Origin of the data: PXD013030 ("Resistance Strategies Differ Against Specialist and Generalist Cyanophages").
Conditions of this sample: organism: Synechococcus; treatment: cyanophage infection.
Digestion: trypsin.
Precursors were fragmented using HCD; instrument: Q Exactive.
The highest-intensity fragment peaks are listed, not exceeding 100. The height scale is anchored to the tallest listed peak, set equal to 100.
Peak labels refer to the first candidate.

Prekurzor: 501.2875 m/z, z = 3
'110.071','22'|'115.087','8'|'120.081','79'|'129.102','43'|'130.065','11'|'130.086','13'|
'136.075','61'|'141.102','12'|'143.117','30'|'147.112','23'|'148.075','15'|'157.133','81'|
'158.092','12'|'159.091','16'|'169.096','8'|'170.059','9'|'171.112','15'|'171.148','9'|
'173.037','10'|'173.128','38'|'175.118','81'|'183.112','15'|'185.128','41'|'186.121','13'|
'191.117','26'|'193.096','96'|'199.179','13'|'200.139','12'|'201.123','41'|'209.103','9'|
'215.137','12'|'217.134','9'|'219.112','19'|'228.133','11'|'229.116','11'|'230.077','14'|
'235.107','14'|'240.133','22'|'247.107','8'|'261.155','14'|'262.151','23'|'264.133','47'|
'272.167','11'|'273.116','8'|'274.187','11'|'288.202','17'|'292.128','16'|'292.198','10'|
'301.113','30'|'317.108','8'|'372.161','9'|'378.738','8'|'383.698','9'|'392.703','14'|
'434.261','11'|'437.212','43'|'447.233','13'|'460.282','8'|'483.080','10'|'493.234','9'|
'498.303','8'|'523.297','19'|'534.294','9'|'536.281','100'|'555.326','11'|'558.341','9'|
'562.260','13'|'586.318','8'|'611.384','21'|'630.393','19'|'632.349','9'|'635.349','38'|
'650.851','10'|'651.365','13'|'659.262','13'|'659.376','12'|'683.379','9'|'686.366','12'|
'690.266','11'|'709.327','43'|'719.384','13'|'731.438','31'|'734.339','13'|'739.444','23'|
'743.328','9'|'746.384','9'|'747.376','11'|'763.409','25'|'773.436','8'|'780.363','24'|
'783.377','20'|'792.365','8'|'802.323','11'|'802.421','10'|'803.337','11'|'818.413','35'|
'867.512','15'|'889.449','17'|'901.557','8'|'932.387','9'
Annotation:
ion	m/z
y1 +R	175.118
y3 +FD	437.212
y3++	219.112
y4 +V	536.281
y5 +V	635.349
y6 +Q	763.409
b2 +AI	185.128
b5 +AK[Carbamidomethyl]G	498.303
b6 +I	611.384
b7 +Q	739.444
b8 +Q	867.512
y1-NH3	158.092
y2-NH3	273.116
y6-NH3	746.384
y11-NH3++	650.851
a2	157.133
imm F	120.081
Shortlist:
- AIAK[Carbamidomethyl]GIQQVVFDR: toss-up
- ALAK[Carbamidomethyl]GIQQVVFDR: long shot